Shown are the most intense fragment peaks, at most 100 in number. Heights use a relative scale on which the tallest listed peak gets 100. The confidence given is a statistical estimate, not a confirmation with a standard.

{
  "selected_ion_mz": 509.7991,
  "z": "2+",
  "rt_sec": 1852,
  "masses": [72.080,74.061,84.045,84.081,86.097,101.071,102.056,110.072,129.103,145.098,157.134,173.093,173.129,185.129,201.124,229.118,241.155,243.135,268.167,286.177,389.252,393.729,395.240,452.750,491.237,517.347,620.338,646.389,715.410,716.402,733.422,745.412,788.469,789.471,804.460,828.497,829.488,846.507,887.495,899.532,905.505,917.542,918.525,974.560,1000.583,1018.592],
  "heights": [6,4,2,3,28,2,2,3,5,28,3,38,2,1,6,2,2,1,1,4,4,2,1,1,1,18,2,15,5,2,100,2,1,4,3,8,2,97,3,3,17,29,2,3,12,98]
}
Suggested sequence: TALSEKRTL - 99%
Theoretical neutral mass: 1017.5819 Da; Precursor mass error: +1.8 ppm; Explained intensity: 88%; Bond coverage: 8 of 8; Taxon: Homo sapiens; Stretches of unproven order: none
Matched peaks:
mz,ion
733.422,y6
1018.592,precursor
846.507,y7
173.093,b2
917.542,y8
145.098,a2
86.097,immonium L/I
517.347,y4
646.389,y5
828.497,y7-H2O
201.124,LS internal
715.410,y6-H2O
286.177,b3
389.252,y3
74.061,a1
887.495,b8
899.532,y8-H2O
84.081,immonium K-NH3
157.134,AL-CO internal
716.402,y6-NH3
829.488,y7-NH3
393.729,b7^2
102.056,immonium E
84.045,immonium E-H2O
173.129,LS-CO internal
185.129,AL internal
268.167,b3-H2O

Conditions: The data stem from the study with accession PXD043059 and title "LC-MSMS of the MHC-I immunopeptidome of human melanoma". Origin (species): Homo sapiens. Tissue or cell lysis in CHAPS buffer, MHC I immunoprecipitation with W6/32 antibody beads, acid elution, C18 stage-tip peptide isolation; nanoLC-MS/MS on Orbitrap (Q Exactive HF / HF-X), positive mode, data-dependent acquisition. Conditions of this sample: extract: MHC class I immunoprecipitated peptides. No protease was added before measurement.